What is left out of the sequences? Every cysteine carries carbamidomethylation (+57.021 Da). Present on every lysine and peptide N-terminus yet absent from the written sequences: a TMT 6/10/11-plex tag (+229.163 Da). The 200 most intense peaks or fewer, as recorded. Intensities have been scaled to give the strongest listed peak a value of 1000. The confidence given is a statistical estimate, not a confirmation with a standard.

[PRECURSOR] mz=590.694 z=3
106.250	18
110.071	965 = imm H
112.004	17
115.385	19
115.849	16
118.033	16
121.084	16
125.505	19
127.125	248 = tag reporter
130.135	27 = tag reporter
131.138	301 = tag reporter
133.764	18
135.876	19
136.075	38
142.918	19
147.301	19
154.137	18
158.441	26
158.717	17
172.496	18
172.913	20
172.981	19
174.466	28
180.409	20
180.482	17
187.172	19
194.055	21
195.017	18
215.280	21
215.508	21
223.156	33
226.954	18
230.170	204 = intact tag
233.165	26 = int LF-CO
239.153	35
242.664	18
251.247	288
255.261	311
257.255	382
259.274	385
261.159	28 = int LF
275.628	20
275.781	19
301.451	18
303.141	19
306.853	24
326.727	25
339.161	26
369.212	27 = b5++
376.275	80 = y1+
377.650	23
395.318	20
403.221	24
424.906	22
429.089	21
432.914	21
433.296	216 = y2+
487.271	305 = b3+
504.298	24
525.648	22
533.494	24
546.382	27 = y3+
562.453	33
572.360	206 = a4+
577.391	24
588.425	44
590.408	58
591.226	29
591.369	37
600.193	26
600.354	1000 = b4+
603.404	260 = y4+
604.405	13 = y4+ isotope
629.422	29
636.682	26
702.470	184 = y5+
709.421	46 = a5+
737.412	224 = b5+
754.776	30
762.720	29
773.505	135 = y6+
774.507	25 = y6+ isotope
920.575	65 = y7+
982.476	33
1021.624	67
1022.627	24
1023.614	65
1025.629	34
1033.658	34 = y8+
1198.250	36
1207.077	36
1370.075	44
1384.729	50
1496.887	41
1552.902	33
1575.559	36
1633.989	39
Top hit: EAGIHLFAVGIGK (0.99)
Chemical formula: C77[13C]8H138N18[15N]2O20; Calculated mass: 1769.0605 Da; Bond coverage: 10 of 12; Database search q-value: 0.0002; Source protein: VWFA domain-containing protein (MGAL_10B022717, A0A8B6CQI1); Organism: Mytilus galloprovincialis

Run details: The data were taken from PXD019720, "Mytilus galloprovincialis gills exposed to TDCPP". Sample from Mytilus galloprovincialis. The sample: run type: fraction series; material: gills; mixed conditions: control, solvent control (acetone) and TDCPP 10 µg/L at 7 and 28 days; extract: high pH reversed-phase peptide fraction; fraction: fraction 7. Protease for the digest: trypsin. Analysis was carried out on LTQ Orbitrap Elite.